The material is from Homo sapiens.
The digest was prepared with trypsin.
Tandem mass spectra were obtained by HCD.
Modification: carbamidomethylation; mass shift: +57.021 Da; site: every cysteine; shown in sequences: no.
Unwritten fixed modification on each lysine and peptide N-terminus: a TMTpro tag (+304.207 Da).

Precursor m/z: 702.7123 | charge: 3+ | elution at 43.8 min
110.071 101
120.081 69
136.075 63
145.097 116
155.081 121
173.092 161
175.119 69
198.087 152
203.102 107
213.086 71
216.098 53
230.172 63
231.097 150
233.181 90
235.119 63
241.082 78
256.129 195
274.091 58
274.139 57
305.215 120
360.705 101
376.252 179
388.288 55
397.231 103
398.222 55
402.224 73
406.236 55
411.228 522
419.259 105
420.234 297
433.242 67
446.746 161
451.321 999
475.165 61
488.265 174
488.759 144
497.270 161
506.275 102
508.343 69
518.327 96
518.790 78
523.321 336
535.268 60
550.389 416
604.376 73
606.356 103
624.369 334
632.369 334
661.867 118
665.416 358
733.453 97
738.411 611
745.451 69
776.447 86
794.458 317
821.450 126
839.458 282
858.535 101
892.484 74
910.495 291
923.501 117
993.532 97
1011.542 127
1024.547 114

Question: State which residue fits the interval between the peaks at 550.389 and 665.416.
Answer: Measured gap 115.027 versus residue mass 115.027: a match to aspartate (D).

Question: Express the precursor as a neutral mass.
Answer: It is 2105.115 Da, since (m/z − 1.00728) × 3 gives that value.

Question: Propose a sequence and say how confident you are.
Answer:
- AFTNTATATEEDVK: very strong, 99%

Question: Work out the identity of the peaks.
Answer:
- 451.321: y1
- 738.411: b4
- 550.389: y2
- 665.416: y3
- 523.321: b2
- 624.369: b3
- 794.458: y4
- 910.495: b6
- 839.458: b5
- 256.129: int(TAT-H2O)
- 376.252: b1
- 173.092: int(TA)
- 198.087: int(TN-H2O)
- 231.097: int(TE)
- 1011.542: b7
- 821.450: b5-H2O
- 155.081: int(TA-H2O)
- 305.215: intact tag
- 923.501: y5
- 145.097: int(TA-CO)
- 1024.547: y6
- 203.102: int(TE-CO)
- 606.356: b3-H2O
- 993.532: b7-H2O
- 776.447: y4-H2O
- 892.484: b6-H2O
- 213.086: int(TE-H2O)
- 120.081: imm. F
- 475.165: int(TEED)
- 274.139: int(TAT)
- 216.098: int(TN)

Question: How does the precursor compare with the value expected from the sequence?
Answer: The calculated m/z is 702.7119, so the error is +0.6 ppm.